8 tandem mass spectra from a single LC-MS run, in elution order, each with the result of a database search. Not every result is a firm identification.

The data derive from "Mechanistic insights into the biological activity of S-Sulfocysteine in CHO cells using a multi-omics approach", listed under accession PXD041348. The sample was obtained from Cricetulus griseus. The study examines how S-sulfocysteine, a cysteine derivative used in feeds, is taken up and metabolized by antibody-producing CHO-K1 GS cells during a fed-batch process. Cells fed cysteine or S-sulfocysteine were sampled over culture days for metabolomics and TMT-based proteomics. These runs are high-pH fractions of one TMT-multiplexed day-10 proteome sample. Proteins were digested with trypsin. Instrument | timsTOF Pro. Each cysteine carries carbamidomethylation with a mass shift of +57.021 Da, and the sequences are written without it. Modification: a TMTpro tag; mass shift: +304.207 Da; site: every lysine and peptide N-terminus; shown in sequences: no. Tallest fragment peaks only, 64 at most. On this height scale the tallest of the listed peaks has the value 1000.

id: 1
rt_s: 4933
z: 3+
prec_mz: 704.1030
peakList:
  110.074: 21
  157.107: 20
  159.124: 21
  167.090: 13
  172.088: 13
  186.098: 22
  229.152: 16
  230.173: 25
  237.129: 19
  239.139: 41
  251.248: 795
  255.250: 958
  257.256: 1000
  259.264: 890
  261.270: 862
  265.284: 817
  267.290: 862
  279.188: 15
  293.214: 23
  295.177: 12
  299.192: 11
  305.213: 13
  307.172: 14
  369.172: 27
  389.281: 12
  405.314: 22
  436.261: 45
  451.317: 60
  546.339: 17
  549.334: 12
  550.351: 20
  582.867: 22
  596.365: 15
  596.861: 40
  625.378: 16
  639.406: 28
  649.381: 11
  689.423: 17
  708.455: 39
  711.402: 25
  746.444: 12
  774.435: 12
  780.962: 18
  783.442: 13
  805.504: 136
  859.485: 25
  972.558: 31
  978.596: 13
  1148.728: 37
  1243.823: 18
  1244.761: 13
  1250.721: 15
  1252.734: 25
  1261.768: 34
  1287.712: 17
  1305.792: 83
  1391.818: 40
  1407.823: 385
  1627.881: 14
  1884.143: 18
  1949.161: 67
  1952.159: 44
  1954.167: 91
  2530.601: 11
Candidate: EKPQTLPSAVK [90%]
Elemental formula: C77[13C]21H167N17[15N]6O26
Cleavages seen: 7 of 10
Source protein: Nuclear inhibitor of protein phosphatase 1 (Ppp1r8, G3H203)
Residues: 128-138
Observed mass: 2109.287 Da
Identified fragments: 451.32 [y1]; 708.46 [y4]; 805.50 [y5]; 1244.76 [y9]; 546.34 [b4++]; 596.86 [b5++]; 1305.79 [b6]; 780.96 [b9++]; 305.21 [whole tag]

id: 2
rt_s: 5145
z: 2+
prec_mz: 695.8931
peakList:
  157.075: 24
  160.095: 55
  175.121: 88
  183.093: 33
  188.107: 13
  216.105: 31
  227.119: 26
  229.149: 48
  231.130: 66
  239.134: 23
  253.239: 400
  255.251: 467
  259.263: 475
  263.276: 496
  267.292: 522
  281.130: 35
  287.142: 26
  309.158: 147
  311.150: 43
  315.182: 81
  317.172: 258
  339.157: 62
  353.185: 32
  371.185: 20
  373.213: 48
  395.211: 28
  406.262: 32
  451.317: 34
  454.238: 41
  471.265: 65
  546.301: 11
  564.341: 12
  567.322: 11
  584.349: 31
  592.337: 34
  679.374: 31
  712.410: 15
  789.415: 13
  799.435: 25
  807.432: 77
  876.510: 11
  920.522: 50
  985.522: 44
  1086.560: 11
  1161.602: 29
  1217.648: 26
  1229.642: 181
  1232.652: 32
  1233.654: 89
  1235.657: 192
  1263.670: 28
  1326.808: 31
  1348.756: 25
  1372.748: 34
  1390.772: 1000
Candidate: TWSQLPGAAR [90%]
Elemental formula: C56[13C]7H100N16[15N]2O17
Cleavages seen: 6 of 9
Source protein: Aldehyde dehydrogenase family 16 member A1 (Aldh16a1, G3I000)
Residues: 92-101
Observed mass: 1389.772 Da
Identified fragments: 175.12 [y1]; 471.27 [y5]; 584.35 [y6]; 712.41 [y7]; 799.44 [y8]; 985.52 [y9]; 406.26 [b1]; 592.34 [b2]; 679.37 [b3]; 807.43 [b4]; 920.52 [b5]; 454.24 [y5-NH3]; 567.32 [y6-NH3]; 789.42 [b4-H2O]; 564.34 [a2]; 1390.77 [precursor]

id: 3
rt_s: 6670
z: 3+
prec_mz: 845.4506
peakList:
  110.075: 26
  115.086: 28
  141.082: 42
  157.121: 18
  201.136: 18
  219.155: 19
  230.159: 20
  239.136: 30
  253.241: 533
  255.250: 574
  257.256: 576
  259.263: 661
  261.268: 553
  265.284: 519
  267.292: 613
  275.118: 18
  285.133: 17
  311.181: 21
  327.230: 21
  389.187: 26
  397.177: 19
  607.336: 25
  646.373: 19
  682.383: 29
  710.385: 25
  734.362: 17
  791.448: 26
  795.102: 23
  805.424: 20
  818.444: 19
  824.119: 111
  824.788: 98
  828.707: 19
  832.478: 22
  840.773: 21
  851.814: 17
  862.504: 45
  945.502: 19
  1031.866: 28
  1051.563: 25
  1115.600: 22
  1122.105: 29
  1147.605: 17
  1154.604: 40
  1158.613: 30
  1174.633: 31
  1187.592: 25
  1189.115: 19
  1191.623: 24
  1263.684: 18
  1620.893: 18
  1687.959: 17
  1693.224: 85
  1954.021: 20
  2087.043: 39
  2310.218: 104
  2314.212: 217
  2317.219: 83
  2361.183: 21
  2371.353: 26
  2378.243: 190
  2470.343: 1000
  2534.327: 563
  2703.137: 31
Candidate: SGTGIAAMSVMRPEMIM[+15.9949]K [25%] or SGTGIAAMSVMRPEM[+15.9949]IMK [20%] or SGTGIAAM[+15.9949]SVMRPEMIMK [5%] or LQTRSHSMSSTYKEDR [5%]
Observed mass: 2533.330 Da
Identified fragments (best match): 607.34 [b4]; 791.45 [b6]; 862.50 [b7]; 1051.56 [y6-NH3]; 824.12 [precursor-CH4SO+++]

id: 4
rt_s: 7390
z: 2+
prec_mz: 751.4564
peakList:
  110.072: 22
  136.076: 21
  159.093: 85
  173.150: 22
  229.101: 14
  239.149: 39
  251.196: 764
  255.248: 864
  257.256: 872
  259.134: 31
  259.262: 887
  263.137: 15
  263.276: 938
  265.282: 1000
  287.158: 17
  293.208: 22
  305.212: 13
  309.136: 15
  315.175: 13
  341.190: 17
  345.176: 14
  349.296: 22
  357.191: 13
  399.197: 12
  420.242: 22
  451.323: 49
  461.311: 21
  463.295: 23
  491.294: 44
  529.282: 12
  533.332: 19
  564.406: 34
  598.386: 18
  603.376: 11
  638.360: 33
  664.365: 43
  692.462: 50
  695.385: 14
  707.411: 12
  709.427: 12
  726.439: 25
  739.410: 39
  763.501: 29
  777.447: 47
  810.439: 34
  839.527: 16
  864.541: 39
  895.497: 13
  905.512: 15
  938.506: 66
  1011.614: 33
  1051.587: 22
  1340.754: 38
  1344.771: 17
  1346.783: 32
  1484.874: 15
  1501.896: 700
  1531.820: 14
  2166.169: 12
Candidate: WFTAQLK [90%]
Elemental formula: C60[13C]14H114N12[15N]4O16
Cleavages seen: 6 of 6
Source protein: Kelch domain containing 4 (Klhdc4, G3GRV0)
Residues: 342-348
Observed mass: 1500.898 Da
Identified fragments: 451.32 [y1]; 564.41 [y2]; 692.46 [y3]; 763.50 [y4]; 864.54 [y5]; 1011.61 [y6]; 491.29 [b1]; 638.36 [b2]; 739.41 [b3]; 810.44 [b4]; 938.51 [b5]; 1051.59 [b6]; 463.30 [a1]; 1501.90 [precursor]; 159.09 [imm(W)]; 305.21 [whole tag]
Probably mixed in: DIMIQFK, 2+, precursor 751.95. Ions: 598.39 [y2]; 664.37 [b3]; 777.45 [b4]; 839.53 [y4]; 905.51 [b5]

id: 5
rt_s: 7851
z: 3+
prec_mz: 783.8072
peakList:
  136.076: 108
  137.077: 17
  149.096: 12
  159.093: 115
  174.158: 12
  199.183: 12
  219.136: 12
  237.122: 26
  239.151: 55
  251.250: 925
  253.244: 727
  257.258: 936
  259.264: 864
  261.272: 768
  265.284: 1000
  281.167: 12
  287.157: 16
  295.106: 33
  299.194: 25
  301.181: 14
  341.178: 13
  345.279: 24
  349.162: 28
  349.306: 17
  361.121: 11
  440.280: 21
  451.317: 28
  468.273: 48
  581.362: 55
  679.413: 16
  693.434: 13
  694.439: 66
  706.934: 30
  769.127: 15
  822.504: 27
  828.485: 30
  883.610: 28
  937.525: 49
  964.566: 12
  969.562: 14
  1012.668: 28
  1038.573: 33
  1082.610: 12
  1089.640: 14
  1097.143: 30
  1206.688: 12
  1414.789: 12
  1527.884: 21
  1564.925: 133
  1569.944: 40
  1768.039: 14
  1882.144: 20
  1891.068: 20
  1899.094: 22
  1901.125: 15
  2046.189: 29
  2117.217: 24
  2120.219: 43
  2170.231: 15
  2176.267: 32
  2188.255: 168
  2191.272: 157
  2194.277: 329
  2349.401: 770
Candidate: YLLQDTWLEKK [90%]
Elemental formula: C92[13C]21H180N18[15N]6O28
Cleavages seen: 9 of 10
Source protein: ERO1-like protein alpha (Ero1a, A0A8C2LW91)
Residues: 265-275
Observed mass: 2348.400 Da
Identified fragments: 451.32 [y1]; 883.61 [y2]; 1012.67 [y3]; 706.93 [y6++]; 1527.88 [y7]; 828.49 [y8++]; 1882.14 [y10]; 468.27 [b1]; 581.36 [b2]; 694.44 [b3]; 822.50 [b4]; 937.53 [b5]; 1038.57 [b6]; 1899.09 [b10]; 440.28 [a1]; 136.08 [imm(Y)]; 159.09 [imm(W)]

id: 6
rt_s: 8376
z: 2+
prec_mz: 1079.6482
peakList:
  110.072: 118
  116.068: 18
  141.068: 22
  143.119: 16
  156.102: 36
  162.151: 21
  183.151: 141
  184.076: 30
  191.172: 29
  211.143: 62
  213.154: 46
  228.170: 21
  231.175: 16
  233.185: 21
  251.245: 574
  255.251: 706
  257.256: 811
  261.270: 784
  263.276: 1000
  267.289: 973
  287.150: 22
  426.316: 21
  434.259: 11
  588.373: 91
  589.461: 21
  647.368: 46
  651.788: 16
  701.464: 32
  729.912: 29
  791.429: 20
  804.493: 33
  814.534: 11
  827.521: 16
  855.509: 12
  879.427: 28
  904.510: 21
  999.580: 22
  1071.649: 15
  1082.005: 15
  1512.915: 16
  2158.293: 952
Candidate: EAAASGLPLMVIIHK [90%]
Elemental formula: C86[13C]14H170N20[15N]4O25S
Cleavages seen: 8 of 14
Source protein: Thioredoxin domain-containing protein 12 (Txndc12, A0A8C2QLA1)
Residues: 47-61
Observed mass: 2157.282 Da
Identified fragments: 588.37 [y2]; 701.46 [y3]; 814.53 [y4]; 827.52 [y13++]; 434.26 [b1]; 647.37 [b4]; 791.43 [b6]; 904.51 [b7]; 2158.29 [precursor]; 110.07 [imm(H)]

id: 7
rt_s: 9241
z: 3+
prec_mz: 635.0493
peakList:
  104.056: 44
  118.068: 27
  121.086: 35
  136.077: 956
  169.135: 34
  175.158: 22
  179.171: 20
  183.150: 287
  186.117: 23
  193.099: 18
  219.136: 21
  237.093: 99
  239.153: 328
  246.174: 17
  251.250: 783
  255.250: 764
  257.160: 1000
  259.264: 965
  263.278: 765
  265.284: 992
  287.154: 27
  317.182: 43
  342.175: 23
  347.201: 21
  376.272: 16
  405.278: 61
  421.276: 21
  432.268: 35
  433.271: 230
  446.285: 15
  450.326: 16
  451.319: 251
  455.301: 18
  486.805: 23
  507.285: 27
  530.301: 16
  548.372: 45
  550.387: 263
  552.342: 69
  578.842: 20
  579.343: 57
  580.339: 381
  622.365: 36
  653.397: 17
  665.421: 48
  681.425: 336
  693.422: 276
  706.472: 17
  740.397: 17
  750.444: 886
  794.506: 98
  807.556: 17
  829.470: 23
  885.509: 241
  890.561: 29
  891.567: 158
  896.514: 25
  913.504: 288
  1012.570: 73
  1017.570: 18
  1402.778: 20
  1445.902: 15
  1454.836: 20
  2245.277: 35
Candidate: QFLGYVPIMVK [99%]
Elemental formula: C79[13C]14H149N15[15N]4O20S
Cleavages seen: 10 of 10
Source protein: DNA-directed RNA polymerase subunit beta (Polr1b, A0A8C2M4S2)
Residues: 132-142
Observed mass: 1902.126 Da
Identified fragments: 451.32 [y1]; 550.39 [y2]; 681.43 [y3]; 794.51 [y4]; 891.57 [y5]; 446.29 [y5++]; 433.27 [b1]; 580.34 [b2]; 693.42 [b3]; 750.44 [b4]; 913.50 [b5]; 1012.57 [b6]; 405.28 [a1]; 552.34 [a2]; 665.42 [a3]; 885.51 [a5]; 136.08 [imm(Y)]

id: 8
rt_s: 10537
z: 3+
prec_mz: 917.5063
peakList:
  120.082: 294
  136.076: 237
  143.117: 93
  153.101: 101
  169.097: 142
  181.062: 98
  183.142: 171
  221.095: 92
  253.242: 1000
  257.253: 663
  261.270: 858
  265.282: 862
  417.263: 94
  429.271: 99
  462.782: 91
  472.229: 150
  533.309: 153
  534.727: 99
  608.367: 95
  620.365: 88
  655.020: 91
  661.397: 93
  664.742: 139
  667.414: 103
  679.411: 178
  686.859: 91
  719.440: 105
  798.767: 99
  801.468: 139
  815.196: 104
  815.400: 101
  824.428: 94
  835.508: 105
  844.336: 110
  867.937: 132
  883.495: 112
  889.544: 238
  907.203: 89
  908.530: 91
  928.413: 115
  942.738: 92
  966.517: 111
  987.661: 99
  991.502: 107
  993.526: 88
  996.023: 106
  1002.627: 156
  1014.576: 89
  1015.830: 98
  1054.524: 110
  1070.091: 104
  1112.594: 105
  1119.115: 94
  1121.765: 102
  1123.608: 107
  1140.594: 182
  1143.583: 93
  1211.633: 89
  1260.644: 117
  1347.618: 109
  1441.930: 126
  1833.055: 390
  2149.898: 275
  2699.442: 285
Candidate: ISVTFDPFCYLTLPLPMK [60%]
Observed mass: 2749.497 Da
Identified fragments: 679.41 [y3]; 889.54 [y5]; 1002.63 [y6]; 1123.61 [y16++]; 883.50 [y12-H2O++]; 120.08 [imm(F)]; 136.08 [imm(Y)]